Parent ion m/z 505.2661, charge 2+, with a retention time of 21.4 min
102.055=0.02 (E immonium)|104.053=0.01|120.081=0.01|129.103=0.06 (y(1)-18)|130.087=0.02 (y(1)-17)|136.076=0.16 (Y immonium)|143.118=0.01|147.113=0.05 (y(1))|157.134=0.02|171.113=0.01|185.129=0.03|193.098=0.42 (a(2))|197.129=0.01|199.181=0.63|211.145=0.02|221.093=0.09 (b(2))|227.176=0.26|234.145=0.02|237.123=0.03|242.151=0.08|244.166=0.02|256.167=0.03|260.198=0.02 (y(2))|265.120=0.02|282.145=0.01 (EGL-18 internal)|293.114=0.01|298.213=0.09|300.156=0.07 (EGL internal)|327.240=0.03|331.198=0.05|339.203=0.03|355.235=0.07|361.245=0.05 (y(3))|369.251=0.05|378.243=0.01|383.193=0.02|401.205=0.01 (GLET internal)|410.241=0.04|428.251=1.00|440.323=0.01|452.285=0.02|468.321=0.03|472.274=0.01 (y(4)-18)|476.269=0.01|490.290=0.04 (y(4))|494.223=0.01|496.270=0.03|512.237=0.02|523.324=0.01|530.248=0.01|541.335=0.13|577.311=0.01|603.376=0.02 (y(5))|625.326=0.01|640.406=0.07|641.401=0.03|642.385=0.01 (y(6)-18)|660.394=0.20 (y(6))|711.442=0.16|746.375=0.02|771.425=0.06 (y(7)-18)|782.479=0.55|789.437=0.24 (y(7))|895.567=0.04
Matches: {"GYEGLETIK": "very strong, 99%"}
Elemental formula: C45H72N10O16; Backbone bonds with an ion: 7 of 8; Protein match: Cell division protein SepF (MMP1643, Q6LWR4); Residues: 32-40; Neutral mass: 1008.518 Da
Probably mixed in: IIAAVIPPSK/2 at m/z 504.83, with b(2) (227.176) | y(2) (234.145) | b(3) (298.213) | y(3) (331.198) | b(4) (369.251) | y(4) (428.251) | b(5) (468.321) | y(5) (541.335) | y(6) (640.406) | y(7) (711.442) | y(8) (782.479) | y(9) (895.567)

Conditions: Species listed for the study: Nitratidesulfovibrio vulgaris str. Hildenborough and Methanococcus maripaludis S2. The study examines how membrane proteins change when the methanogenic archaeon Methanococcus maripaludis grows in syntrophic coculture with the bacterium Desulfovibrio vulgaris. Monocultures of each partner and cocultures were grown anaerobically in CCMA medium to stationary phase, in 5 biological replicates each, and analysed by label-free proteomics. Experimental condition: treatment: monoculture; material: whole cells; medium: CCMA medium, anaerobic, 37 °C; time: stationary phase. The proteins were cleaved with trypsin. Measured on Orbitrap Exploris 480 (HCD).